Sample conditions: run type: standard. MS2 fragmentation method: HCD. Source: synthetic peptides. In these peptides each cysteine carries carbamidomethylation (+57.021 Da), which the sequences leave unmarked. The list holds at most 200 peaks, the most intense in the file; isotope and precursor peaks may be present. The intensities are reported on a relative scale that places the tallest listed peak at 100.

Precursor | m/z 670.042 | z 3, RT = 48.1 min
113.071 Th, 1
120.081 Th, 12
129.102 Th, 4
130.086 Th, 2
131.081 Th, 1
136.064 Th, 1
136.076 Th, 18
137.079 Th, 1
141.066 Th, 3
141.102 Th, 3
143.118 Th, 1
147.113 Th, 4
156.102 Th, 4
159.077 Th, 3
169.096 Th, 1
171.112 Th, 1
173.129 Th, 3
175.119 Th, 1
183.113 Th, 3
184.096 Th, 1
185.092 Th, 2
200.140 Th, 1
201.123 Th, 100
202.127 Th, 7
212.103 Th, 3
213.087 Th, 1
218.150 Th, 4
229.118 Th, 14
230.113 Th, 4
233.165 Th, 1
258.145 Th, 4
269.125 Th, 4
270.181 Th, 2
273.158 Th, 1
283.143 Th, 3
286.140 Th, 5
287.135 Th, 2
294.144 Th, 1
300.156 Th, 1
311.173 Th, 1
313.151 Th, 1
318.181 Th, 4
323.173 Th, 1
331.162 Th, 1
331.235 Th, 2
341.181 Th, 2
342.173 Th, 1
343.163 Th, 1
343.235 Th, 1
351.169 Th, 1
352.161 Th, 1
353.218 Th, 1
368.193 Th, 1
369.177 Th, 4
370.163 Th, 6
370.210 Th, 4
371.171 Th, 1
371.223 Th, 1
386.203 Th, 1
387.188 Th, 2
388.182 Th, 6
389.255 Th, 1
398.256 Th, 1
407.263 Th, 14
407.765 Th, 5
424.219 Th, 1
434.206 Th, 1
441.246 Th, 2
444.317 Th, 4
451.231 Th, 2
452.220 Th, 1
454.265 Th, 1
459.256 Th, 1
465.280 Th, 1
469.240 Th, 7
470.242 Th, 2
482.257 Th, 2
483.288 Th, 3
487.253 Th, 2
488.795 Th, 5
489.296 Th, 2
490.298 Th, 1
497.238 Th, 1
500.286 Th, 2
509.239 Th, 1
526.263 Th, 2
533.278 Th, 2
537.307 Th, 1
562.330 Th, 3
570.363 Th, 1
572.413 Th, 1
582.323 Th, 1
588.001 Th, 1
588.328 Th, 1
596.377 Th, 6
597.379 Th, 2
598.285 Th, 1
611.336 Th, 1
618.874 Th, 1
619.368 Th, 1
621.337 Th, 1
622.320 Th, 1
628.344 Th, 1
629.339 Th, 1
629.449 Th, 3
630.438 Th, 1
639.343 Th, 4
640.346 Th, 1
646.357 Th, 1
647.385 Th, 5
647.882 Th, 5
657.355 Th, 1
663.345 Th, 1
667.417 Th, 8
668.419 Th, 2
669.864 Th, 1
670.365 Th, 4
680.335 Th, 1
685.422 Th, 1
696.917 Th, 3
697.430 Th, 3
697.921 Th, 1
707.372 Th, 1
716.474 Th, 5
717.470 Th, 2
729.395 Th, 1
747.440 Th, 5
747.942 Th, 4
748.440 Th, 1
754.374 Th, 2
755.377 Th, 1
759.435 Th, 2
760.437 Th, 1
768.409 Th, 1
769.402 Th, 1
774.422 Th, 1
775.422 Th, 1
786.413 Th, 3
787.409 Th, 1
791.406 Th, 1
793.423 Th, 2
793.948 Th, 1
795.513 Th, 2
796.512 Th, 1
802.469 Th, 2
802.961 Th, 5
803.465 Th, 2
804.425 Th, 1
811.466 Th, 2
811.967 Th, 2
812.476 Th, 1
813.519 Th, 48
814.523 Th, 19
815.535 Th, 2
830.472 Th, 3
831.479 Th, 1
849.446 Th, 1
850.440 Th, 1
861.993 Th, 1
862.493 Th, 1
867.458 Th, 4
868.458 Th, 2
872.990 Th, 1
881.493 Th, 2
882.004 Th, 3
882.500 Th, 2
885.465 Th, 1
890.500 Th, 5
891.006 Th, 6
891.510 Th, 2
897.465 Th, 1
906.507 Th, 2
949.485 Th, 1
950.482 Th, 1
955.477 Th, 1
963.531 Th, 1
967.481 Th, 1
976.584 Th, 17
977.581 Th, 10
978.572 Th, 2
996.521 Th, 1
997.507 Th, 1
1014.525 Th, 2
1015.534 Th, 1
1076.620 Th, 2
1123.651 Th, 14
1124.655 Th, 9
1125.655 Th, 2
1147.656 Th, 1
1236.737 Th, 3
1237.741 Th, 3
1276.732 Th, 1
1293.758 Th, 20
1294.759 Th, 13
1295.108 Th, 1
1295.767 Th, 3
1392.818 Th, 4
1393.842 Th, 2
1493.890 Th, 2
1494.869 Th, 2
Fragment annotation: imm(F) (120.081), y1-H2O (129.102), y1-NH3 (130.086), internal-GT-CO (131.081), imm(Y) (136.076), imm(Y) iso1 (137.079), internal-GT-H2O (141.066), internal-IG-CO (143.118), y1 (147.113), internal-GT (159.077), internal-IG (171.112), internal-PS (185.092), y2-H2O (200.140), a2 (201.123), a2 iso1 (202.127), internal-TQ-H2O (212.103), y2 (218.150), b2 (229.118), internal-TQ (230.113), a3 (258.145), internal-GTQ-H2O (269.125), internal-VGL (270.181), internal-SGK (273.158), b3 (286.140), internal-GTQ (287.135), internal-TQT-H2O (313.151), internal-GLF (318.181), internal-TQT (331.162), y3 (331.235), b4-H2O (369.177), internal-PSGK (370.210), internal-QTVG (386.203), b4 (387.188), internal-GTQT (388.182), y8-H2O^2 (398.256), y8^2 (407.263), y8^2 iso1 (407.765), y4 (444.317), y9^2 (488.795), y9^2 iso1 (489.296), b5-H2O (497.238), y10^2 (562.330), y5 (572.413), internal-PSGKLL (596.377), internal-PSGKLL iso1 (597.379), b6-H2O (598.285), y11^2 (618.874), y12^2 (647.385), y12^2 iso1 (647.882), y13^2 (696.917), y7 (716.474), y14^2 (747.440), y14^2 iso1 (747.942), y14^2 iso2 (748.440), b8-H2O (754.374), b8-H2O iso1 (755.377), y8-H2O (795.513), y8-H2O iso1 (796.512), y15-H2O^2 (802.469), y15-NH3^2 (802.961), y15-NH3^2 iso1 (803.465), y15^2 (811.466), y15^2 iso1 (811.967), y15^2 iso2 (812.476), y8 (813.519), y8 iso1 (814.523), y16^2 (861.993), y16^2 iso1 (862.493), b9-H2O (867.458), b9-H2O iso1 (868.458), y17-H2O^2 (881.493), b9 (885.465), y17^2 (890.500), y17^2 iso1 (891.006), y17^2 iso2 (891.510), y9 (976.584), y9 iso1 (977.581), b10-H2O (1014.525), b10-H2O iso1 (1015.534), y10 (1123.651), y10 iso1 (1124.655), y10 iso2 (1125.655), y11 (1236.737), y11 iso1 (1237.741), y12-NH3 (1276.732), y12 (1293.758), y12 iso1 (1294.759), y12 iso2 (1295.767), y13 (1392.818)
Suggested sequence: DIGTQTVGLFYPSGKLLAK [99%]
Mods: none
Calculated monoisotopic mass: 2007.1041 Da
Share of listed intensity explained: 74%
Cleavages seen: 16 of 18
Residues whose order the peaks leave open: D1-I2, S13-G14